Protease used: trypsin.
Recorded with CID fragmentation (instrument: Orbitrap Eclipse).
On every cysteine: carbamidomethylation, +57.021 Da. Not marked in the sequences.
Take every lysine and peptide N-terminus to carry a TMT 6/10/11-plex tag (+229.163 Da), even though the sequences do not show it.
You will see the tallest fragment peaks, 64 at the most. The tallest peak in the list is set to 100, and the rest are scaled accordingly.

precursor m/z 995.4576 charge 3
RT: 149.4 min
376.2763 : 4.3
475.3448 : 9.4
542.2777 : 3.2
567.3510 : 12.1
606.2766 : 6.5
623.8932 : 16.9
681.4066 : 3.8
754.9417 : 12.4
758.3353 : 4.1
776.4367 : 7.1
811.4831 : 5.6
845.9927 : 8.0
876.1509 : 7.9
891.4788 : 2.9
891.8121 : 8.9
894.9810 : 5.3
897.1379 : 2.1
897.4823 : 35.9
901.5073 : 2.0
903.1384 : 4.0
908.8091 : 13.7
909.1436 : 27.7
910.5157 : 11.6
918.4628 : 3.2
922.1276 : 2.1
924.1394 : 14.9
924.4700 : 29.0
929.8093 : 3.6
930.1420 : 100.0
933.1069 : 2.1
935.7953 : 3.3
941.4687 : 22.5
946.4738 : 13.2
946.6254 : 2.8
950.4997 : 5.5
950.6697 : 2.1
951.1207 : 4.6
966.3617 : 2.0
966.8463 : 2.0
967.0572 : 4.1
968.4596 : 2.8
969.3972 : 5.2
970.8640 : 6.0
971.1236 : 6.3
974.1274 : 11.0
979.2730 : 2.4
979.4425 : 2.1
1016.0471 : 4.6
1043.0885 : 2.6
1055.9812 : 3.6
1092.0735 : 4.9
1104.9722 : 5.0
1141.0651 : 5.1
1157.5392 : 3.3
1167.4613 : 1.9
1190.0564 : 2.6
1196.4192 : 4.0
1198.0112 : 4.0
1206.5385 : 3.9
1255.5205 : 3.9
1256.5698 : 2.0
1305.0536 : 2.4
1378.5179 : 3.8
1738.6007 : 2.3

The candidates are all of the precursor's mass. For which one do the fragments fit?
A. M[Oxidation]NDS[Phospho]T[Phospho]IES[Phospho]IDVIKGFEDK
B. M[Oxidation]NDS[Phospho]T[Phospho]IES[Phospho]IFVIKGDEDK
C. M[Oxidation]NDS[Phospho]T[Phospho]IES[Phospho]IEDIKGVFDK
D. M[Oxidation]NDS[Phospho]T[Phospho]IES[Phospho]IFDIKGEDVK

(D)
The number of matched b and y ions is 9 for A, 10 for B, 9 for C and 18 for D.

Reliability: 99%
Matched peaks: 376.28 = y1+; 475.34 = y2+; 542.28 = b3-CH4SO+; 567.35 = y6++; 606.28 = b3+; 623.89 = y7++; 681.41 = y8++; 754.94 = y9++; 776.44 = y5+; 811.48 = y10++; 845.99 = y11-H3PO4++; 894.98 = y11++; 910.52 = y12-H3PO4++; 950.50 = y12-H2O++; 967.06 = y13-H3PO4++; 969.40 = b6-H3PO4+; 974.13 = p-CH4SO+++; 1016.05 = y13++; 1055.98 = b13-H3PO4++; 1104.97 = b13++; 1141.07 = y15-H3PO4++; 1190.06 = y15++; 1196.42 = b7+; 1198.01 = b15++; 1206.54 = b16-H3PO4++; 1255.52 = b16++; 1305.05 = b17++; 1378.52 = b9-H3PO4+; 1738.60 = b11+